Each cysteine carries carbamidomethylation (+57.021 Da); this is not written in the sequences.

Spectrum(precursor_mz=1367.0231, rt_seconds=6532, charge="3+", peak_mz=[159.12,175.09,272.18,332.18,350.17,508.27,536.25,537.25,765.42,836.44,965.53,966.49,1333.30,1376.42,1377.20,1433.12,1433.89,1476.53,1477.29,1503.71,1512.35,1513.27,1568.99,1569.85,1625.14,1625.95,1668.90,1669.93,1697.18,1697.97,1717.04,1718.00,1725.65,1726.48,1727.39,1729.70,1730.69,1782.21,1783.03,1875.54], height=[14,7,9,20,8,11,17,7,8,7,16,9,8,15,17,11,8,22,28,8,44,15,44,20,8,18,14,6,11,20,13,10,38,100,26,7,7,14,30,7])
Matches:
* YSVWIGGSILASLSTFQQMWITKQ[Deamidated]EYDEAGPSIVHR (prob. 0.30)
* YSVWIGGSILASLSTFQ[Deamidated]QMWITKQEYDEAGPSIVHR (prob. 0.25)
* YSVWIGGSILASLSTFQQ[Deamidated]MWITKQEYDEAGPSIVHR (prob. 0.25)
* something else (prob. 0.20)
Neutral mass: 4098.047 Da
Fragment ions for the first candidate:
1512.35,y26^2
1568.99,y27^2
1725.65,y31^2
1476.53,y25^2
332.18,b3-H2O
536.25,b4
965.53,y9
1376.42,y23^2
1668.90,y29^2
1782.21,y32^2
159.12,immonium W
1717.04,y31-H2O^2
508.27,a4
1433.12,y24^2
1697.18,y30^2
966.49,y9+i
1333.30,y22^2
765.42,y7
350.17,b3
1625.14,y28^2
537.25,b4+i
1875.54,y33^2
836.44,y8
175.09,y1

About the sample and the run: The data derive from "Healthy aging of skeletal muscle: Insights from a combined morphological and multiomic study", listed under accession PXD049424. The biological source of the sample is Homo sapiens. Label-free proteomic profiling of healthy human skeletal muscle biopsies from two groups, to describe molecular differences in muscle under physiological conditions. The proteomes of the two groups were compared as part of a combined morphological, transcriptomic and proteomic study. Experimental condition: material: skeletal muscle biopsy; clinical group: healthy (no neuromuscular disorder); extract: whole tissue protein lysate, tryptic digest. The peptides come from proteins digested with trypsin. Which instrument and fragmentation? Orbitrap Fusion Lumos and HCD. Expect fragment mass errors of up to 0.5 m/z.